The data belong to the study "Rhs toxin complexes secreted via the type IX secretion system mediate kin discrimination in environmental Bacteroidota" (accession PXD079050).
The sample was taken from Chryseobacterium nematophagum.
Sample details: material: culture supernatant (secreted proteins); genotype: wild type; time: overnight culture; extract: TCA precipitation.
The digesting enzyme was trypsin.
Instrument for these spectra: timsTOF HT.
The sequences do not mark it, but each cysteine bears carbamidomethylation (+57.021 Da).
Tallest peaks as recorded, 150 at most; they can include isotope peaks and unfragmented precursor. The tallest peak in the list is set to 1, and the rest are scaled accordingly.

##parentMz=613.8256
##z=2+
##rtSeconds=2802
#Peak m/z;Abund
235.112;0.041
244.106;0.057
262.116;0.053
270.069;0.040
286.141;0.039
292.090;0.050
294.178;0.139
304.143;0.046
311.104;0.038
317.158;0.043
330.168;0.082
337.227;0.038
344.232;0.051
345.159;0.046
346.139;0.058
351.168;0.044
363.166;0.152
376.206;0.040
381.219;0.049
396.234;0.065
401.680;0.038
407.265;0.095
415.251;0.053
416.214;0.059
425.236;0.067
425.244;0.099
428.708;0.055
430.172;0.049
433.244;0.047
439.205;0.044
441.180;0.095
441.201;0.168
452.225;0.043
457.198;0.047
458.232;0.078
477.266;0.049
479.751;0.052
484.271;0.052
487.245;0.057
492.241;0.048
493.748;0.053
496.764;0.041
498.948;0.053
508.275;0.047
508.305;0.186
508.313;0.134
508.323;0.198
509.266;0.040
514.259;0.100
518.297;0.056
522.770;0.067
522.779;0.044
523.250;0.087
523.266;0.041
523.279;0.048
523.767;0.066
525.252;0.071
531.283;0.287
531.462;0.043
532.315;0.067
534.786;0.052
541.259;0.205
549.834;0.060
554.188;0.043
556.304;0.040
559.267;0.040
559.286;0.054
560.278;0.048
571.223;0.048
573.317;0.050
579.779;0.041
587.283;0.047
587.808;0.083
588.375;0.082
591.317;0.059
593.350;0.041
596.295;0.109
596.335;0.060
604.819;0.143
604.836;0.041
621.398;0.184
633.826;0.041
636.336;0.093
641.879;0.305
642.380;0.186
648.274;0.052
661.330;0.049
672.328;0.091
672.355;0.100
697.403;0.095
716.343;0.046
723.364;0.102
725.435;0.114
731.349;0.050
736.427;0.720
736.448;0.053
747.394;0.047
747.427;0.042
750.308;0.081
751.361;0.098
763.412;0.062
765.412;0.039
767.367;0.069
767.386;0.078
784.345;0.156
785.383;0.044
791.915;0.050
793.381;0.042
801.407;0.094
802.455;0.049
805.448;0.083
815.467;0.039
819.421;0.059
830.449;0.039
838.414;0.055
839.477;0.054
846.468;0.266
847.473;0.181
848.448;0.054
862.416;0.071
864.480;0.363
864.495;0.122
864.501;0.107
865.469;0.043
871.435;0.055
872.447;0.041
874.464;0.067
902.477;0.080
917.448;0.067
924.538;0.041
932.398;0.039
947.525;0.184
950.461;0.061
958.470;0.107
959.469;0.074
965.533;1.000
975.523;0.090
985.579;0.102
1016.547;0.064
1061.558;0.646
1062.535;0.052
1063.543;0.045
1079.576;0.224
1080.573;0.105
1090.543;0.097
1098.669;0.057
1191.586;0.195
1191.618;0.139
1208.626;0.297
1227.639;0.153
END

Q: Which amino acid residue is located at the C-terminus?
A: K, that is, lysine.

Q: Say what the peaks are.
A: b_2-H2O at 244.106, b_2 at 262.116, y_2 at 294.178, internal-DLT at 330.168, b_3-H2O at 345.159, b_3-NH3 at 346.139, b_3 at 363.166, y_3 at 407.265, y_4 at 508.313, y_9-H2O++ at 531.283, parent-H2O++ at 604.819, y_5 at 621.398, y_6 at 736.427, y_7-H2O at 846.468, y_7-H2O 13C at 847.473, y_7 at 864.480, y_8-H2O at 947.525, y_8 at 965.533, y_9-H2O at 1061.558, b_9-H2O at 1062.535, b_9-H2O 13C at 1063.543, y_9 at 1079.576, y_9 13C at 1080.573

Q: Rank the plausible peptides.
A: {"FNTQDLTLFK": 0.99}